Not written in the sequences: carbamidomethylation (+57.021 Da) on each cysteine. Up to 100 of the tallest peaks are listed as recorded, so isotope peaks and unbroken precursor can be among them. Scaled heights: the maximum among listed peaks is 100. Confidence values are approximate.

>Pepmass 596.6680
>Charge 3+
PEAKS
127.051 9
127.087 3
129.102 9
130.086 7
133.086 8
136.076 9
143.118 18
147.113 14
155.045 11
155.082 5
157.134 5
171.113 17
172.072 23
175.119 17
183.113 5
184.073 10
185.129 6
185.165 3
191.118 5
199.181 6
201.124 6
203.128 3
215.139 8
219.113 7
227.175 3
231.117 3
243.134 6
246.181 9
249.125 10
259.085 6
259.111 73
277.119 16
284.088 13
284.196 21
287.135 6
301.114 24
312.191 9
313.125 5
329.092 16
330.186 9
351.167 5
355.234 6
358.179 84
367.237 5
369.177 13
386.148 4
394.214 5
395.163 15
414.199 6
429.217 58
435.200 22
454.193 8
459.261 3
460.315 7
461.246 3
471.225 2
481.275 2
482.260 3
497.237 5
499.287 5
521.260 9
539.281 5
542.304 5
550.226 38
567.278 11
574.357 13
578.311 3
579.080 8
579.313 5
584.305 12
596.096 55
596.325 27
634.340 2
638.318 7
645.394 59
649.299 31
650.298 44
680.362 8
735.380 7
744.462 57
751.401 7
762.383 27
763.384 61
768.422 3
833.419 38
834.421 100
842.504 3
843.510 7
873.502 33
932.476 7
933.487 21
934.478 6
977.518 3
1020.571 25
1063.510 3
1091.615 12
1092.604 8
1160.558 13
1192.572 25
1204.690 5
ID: GNELGILAFEVANTIVK (prob. 99%)
Chemical formula: C81H134N20O25
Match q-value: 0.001
Explained peaks:
- y1+, 147.11
- y2+, 246.18
- y4+, 460.32
- y5+, 574.36
- y6+, 645.39
- y7+, 744.46
- y8+, 873.50
- y9+, 1020.57
- y10+, 1091.62
- y11+, 1204.69
- b2+, 172.07
- b3+, 301.11
- b4+, 414.20
- b5+, 471.23
- b6+, 584.31
- b8+, 768.42
- y1-H2O+, 129.10
- y1-NH3+, 130.09
- b2-NH3+, 155.05
- b3-NH3+, 284.09
- b5-NH3+, 454.19
- b6-NH3+, 567.28
- b7-NH3+, 680.36
- b8-NH3+, 751.40
- int(LGI), 284.20
- int(ANT), 287.14
- int(GILA), 355.23

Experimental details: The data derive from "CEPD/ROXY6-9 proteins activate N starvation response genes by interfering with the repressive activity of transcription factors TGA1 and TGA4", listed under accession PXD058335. Sample organism: Arabidopsis thaliana. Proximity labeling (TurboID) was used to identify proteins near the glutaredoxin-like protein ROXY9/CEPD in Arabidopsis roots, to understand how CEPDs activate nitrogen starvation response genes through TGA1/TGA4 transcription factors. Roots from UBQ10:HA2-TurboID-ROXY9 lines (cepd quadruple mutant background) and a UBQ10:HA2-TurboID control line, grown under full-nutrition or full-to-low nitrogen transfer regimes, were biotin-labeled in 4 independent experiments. Conditions of this sample: strain: Col-0; material: root; treatment: biotin 150 µM, 1 h; extract: streptavidin pull-down of biotinylated proteins. enzyme=trypsin. MS/MS acquired on Q Exactive HF. The software merged each recognised isotope cluster into one peak at charge 1.